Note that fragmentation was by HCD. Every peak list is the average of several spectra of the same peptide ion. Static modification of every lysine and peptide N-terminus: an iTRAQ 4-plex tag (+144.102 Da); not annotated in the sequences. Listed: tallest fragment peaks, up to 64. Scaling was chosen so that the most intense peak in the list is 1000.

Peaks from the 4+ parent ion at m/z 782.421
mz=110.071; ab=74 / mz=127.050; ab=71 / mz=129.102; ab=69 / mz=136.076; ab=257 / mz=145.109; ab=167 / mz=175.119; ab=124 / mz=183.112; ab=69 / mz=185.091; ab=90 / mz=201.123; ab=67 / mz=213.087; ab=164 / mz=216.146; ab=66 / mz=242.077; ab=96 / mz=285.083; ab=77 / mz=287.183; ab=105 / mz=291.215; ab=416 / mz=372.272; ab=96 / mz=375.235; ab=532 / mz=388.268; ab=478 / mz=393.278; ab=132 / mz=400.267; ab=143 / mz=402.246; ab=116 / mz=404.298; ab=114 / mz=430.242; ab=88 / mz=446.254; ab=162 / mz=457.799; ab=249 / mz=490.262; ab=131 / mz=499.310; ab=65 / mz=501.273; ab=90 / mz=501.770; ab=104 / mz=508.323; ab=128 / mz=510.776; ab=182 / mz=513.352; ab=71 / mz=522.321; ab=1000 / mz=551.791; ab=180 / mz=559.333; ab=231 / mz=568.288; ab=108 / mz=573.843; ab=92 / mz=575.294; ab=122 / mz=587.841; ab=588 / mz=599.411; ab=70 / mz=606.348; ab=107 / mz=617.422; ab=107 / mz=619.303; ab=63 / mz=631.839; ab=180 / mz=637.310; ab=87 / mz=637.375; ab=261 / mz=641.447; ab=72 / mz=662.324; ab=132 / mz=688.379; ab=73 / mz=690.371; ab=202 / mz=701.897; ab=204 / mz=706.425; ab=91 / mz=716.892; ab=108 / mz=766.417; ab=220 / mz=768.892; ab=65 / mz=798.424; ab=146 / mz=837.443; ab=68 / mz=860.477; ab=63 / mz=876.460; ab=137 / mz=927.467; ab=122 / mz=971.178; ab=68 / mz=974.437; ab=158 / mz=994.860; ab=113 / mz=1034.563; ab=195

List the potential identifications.
AALLKEEMVEEYGLIEEKEDSLR
Estimated probability: 0.99

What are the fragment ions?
{"b7²⁺": 522.32, "b8²⁺": 587.84, "y3": 375.24, "b9²⁺": 637.38, "imm Y": 136.08, "b6²⁺": 457.80, "b11²⁺": 766.42, "b10²⁺": 701.90, "y7²⁺": 510.78, "y9²⁺": 631.84, "whole tag": 145.11, "y6²⁺": 446.25, "y12²⁺": 798.42, "b3": 400.27, "b13²⁺": 876.46, "b5²⁺": 393.28, "int KEEM": 662.32, "y4": 490.26, "y1": 175.12, "y8²⁺": 575.29, "y14²⁺": 927.47, "int KE": 402.25, "y11²⁺": 716.89, "b2": 287.18, "y7-H2O²⁺": 501.77, "a3": 372.27, "y10²⁺": 688.38, "b4": 513.35, "int SL-H2O": 183.11, "y22³⁺": 971.18, "int SL": 201.12, "b1": 216.15, "y5": 619.30}